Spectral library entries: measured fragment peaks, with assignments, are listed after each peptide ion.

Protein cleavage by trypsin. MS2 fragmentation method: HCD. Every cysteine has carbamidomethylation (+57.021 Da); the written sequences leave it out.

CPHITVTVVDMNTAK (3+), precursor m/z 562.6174
120.081  0.431
129.103  0.308 y1-H2O
130.087  0.204 y1-NH3
133.043  0.124 a1
136.076  0.477
143.118  0.102
145.097  0.083
147.113  0.328 y1
169.097  0.151
171.077  0.093
171.113  0.149
171.149  0.160
173.129  0.297
175.120  0.261
183.114  0.143
185.093  0.081
187.109  0.157
197.129  0.174
198.088  0.079
199.108  0.089
199.145  0.173
201.088  0.070
201.124  0.252 y2-NH3
207.113  0.074
213.087  0.078
215.103  0.125
215.139  0.257
216.098  0.199
218.151  0.147 y2
223.155  0.175
225.099  0.076
225.124  0.074
234.145  0.104
235.119  0.139
243.134  0.136
245.129  0.100
247.075  0.075
251.151  0.334
259.093  0.139
263.139  0.774
290.162  0.088
298.142  0.071
300.192  0.069 int VTV
305.146  0.078 b5++
314.171  0.099 int VVD
319.198  0.203 y3
330.130  0.076
334.188  0.070 int HIT-H2O
338.183  0.096
352.200  0.118 int HIT
364.188  0.177
371.193  0.079
377.141  0.107 b3-H2O
395.149  0.263 b3
396.198  0.226 b7-H2O++
416.217  0.085 y4-NH3
433.245  0.232 y4
444.155  0.085
461.274  0.069
462.167  0.088 int DMNT
469.227  0.086
508.233  0.236 b4
511.243  0.080
534.307  0.241
542.271  0.149
553.801  0.112
564.282  0.468 y5
568.291  0.216
579.929  0.093
589.334  0.123
591.276  0.168 b5-H2O
605.330  0.131
609.283  0.217 b5
628.419  0.069
631.359  0.082
641.337  0.201
646.336  0.071
661.304  0.088 y6-H2O
679.309  1.000 y6
681.379  0.110
682.306  0.069
690.375  0.330
700.302  0.099
708.354  0.295 b6
740.403  0.108
743.407  0.094
761.420  0.398
765.382  0.077
778.378  0.776 y7
791.391  0.449 b7-H2O
809.395  0.338 b7
812.453  0.069
877.446  0.135 y8
882.482  0.177
890.459  0.142 b8-H2O
908.468  0.090 b8
911.430  0.186
924.426  0.097
978.496  0.106 y9
1026.456  0.201
Assignment confidence: confident

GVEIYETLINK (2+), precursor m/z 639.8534
91.055  0.037
101.072  0.060
102.056  0.253 imm E
104.053  0.043
105.066  0.040
110.072  0.134
116.071  0.024
119.049  0.028
120.081  0.311
129.066  0.029
129.103  1.000 a2
130.065  0.039
130.087  0.061 y1-NH3
133.043  0.018
136.076  0.455 imm Y
141.103  0.018
143.082  0.018
147.113  0.121 y1
157.097  0.706 b2
159.091  0.032
169.097  0.029
169.134  0.047
173.129  0.025
175.119  0.148
183.149  0.018
185.092  0.029
185.165  0.166
186.124  0.017
187.108  0.020
187.144  0.041 int TL-CO
197.129  0.113 int TL-H2O
199.181  0.025 int LI-CO
201.123  0.038 int VE-CO
209.092  0.029
213.086  0.035 int ET-H2O
213.160  0.091
215.139  0.243 int TL
216.098  0.050
217.098  0.027
217.135  0.020
223.108  0.051
225.124  0.019 int EI-H2O
226.119  0.054
227.175  0.024 int LI
228.135  0.039 int IN
229.119  0.028 int VE
230.128  0.020
231.098  0.018 int ET
234.123  0.039
243.136  0.041 int EI
244.129  0.059 y2-NH3
249.160  0.034 int IY-CO
258.146  0.028 a3
261.156  0.297 y2
265.119  0.039 int YE-CO
277.155  0.025 int IY
278.114  0.019
286.140  0.408 b3
288.203  0.032
293.113  0.079 int YE
326.172  0.049 int ETL-H2O
328.224  0.023 int TLI
335.150  0.028
344.183  0.046 int ETL
357.214  0.019 y3-NH3
371.231  0.027 a4
374.180  0.020
374.239  0.140 y3
376.150  0.064 int YET-H2O
387.272  0.021
394.160  0.100 int YET
399.224  0.036 b4
457.265  0.023 int ETLI
479.247  0.031
484.288  0.020
487.324  0.059 y4
489.233  0.069
501.317  0.058
507.245  0.073 int IYET
511.303  0.019
551.225  0.069
588.372  0.140 y5
592.335  0.018
600.268  0.024
602.323  0.034
618.278  0.038
620.331  0.036
650.292  0.019
664.378  0.030
699.411  0.039 y6-H2O
717.420  0.135 y6
731.359  0.032
747.347  0.116
749.368  0.020
782.366  0.020
862.466  0.022 y7-H2O
876.388  0.021
880.478  0.283 y7
993.566  0.093 y8
1122.605  0.048 y9
Assignment confidence: confident

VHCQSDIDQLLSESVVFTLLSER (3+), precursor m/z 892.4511
185.164  0.131
190.690  0.079
197.128  0.095
201.124  0.187 int LS
216.099  0.114 int QS
221.127  0.098
228.134  0.113
235.107  0.111
237.134  0.158 b2
244.093  0.225 int DQ
248.505  0.097
261.158  0.119
263.103  0.103
265.121  0.090
286.104  0.173
312.155  0.101
363.169  0.135
386.019  0.127
391.194  0.283 y3
504.758  0.148
598.775  0.182 b10++
617.363  0.149 y5
718.414  0.378 y6
727.292  0.147 b6
741.358  0.125
814.398  0.168
840.365  0.262 b7
864.404  0.130
865.474  0.724 y7
911.448  0.215
912.436  0.170
955.404  0.167 b8
964.551  1.000 y8
1008.505  0.832
1063.615  0.195 y9
1083.450  0.397 b9
1085.447  0.207
1150.647  0.323 y10
1194.609  0.149
1196.537  0.314 b10
1287.669  0.153
1309.645  0.174 b11
1366.723  0.530 y12
1367.759  0.239
2370.534  0.190
Assignment confidence: confident

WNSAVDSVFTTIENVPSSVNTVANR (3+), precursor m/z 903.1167
186.088  0.046 int AN
186.124  0.016 int NV-CO
187.144  0.031 int TI-CO
214.097  0.019
214.117  0.016 int NV
215.139  0.023 int TI
216.099  0.016 int NT
217.082  0.016
226.083  0.036 int EN-H2O
243.135  0.023 int IE
244.093  0.062 int EN
254.114  0.025 int PSS-H2O
272.126  0.022 int PSS
284.101  0.049 b2-NH3
288.204  0.044
289.161  0.016 y2
290.081  0.022
298.103  0.024
301.129  0.047 b2
303.112  0.032
315.132  0.059
332.159  0.033
343.108  0.025
353.182  0.022
357.178  0.018 int IEN
360.199  0.052 y3
372.185  0.021 int NSAV
374.152  0.026
388.159  0.019 b3
404.125  0.017
438.161  0.022
442.182  0.023
455.188  0.017
458.132  0.016
459.268  0.030 y4
475.158  0.035
501.174  0.016
503.199  0.016
504.280  0.066
514.257  0.015 y10-NH3++
522.776  0.127 y10++
529.172  0.029
530.272  0.015 a5
541.257  0.031
546.197  0.041
557.295  0.017
558.272  0.033 b5
560.314  0.022 y5
582.202  0.019
586.773  0.033
587.272  0.037
595.778  0.027
600.206  0.039
617.232  0.047
617.359  0.025
652.320  0.025
658.346  0.022
671.245  0.050
673.299  0.023 b6
674.361  0.083 y6
688.277  0.023
706.335  0.020
743.311  0.015 b7-NH3
748.403  0.055
773.430  0.043 y7
801.349  0.015
805.407  0.018
824.366  0.024
841.382  0.026 b8-H2O
842.381  0.028 b8-NH3
859.395  0.044 b8
860.461  0.053 y8
877.446  0.076
947.488  0.100 y9
988.474  0.034
989.459  0.026
1006.485  0.264
1026.533  0.041 y10-H2O
1027.528  0.045 y10-NH3
1044.544  1.000 y10
1089.506  0.016 b10-H2O
1106.523  0.020
1119.573  0.239
1143.617  0.040 y11
1172.546  0.031
1190.608  0.295
1205.601  0.018
1208.571  0.016 b11
1257.666  0.045 y12
1258.646  0.032
1261.647  0.240
1275.618  0.017
1332.686  0.147
1363.693  0.018
1369.659  0.017 y13-NH3
1370.665  0.019 y13-NH3 isotope
1386.700  0.048 y13
1492.709  0.086
1493.733  0.040
1621.773  0.021
Assignment confidence: confident

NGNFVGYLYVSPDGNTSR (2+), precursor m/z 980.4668
136.076  0.120 imm Y
138.056  0.065
144.127  0.041
146.876  0.040
147.114  0.085
147.989  0.041
156.077  0.102
158.094  0.051 y1-NH3
172.072  0.173 b2
175.120  0.150 y1
189.549  0.049
199.181  0.093
201.124  0.150
204.134  0.080
219.150  0.068
227.177  0.097
233.165  0.063
242.150  0.079
244.167  0.054
245.125  0.056 y2-NH3
262.120  0.078 int NF
267.244  0.080
269.088  0.103 b3-NH3
284.200  0.057
286.115  0.315 b3
286.143  0.080
291.167  0.438
312.154  0.057
314.168  0.082
316.150  0.457
369.188  0.113
373.186  0.096
385.816  0.065
388.162  0.123
405.190  0.108 a4
410.212  0.074
411.226  0.115
429.235  0.527
433.185  0.272 b4
438.234  0.568
463.219  0.176
470.204  0.096
487.231  0.155
514.325  0.205
515.228  0.078 b5-NH3
534.265  0.658 y5
551.236  0.072
551.316  0.318
556.284  0.085
558.295  0.130
576.311  0.165
617.256  0.084
644.366  0.140
661.394  0.092
666.352  0.104
725.337  0.077
746.342  0.303 y7
753.381  0.245
754.384  0.257
833.370  0.643 y8
866.444  0.132
867.461  0.118
932.437  0.382 y9
933.453  0.189
961.529  0.134
962.531  0.141
1095.503  0.721 y10
1106.913  0.086
1208.587  0.481 y11
1261.646  0.145
1371.671  0.129 y12
1372.658  0.185
1428.679  1.000 y13
1430.700  0.196
1518.813  0.141
1527.751  0.232 y14
1528.759  0.265 y14 isotope
1674.820  0.161 y15
1850.192  0.102
Assignment confidence: confident